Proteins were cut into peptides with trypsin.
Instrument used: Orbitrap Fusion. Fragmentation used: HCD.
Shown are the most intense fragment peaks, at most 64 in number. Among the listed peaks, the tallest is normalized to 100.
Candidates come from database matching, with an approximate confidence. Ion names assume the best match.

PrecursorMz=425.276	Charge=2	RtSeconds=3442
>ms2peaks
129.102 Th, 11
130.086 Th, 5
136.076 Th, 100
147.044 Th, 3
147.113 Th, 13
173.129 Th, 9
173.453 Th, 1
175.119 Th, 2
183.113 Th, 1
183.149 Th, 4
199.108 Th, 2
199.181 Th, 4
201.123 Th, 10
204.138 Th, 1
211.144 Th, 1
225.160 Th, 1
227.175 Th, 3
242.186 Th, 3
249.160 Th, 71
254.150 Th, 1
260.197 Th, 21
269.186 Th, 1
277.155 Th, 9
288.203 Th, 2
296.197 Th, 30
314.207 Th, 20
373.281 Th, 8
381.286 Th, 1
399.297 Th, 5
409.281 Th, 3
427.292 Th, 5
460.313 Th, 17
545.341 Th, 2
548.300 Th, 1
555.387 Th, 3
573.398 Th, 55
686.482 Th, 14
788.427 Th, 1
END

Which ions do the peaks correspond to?
147.11 [y1] | 260.20 [y2] | 373.28 [y3] | 460.31 [y4] | 573.40 [y5] | 686.48 [y6] | 277.16 [b2] | 129.10 [y1-H2O] | 130.09 [y1-NH3] | 242.19 [y2-H2O] | 555.39 [y5-H2O] | 249.16 [a2] | 173.13 [int LS-CO] | 183.11 [int LS-H2O] | 199.18 [int IL-CO] | 201.12 [int LS] | 227.18 [int IL] | 296.20 [int ILS-H2O] | 314.21 [int ILS] | 427.29 [int ILSL] | 136.08 [imm(Y)]

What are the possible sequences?
YILSLLK
Certainty: 85%
Other contenders: YLLSIIK 15%
The I/L forms fit the peaks equally well.

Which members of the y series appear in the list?
y1, y2, y3, y4, y5 and y6.

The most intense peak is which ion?
m/z 136.076, ion imm(Y), the immonium ion of tyrosine.

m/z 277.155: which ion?
m/z 277.155 = b2; the first 2 residues (YI), charge 1+.

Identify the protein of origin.
Glucose-6-phosphate isomerase (pgi, A0AA86ALY4, Sulfurospirillum multivorans), residues 130 to 136; it is shared, with other genes numbering 1.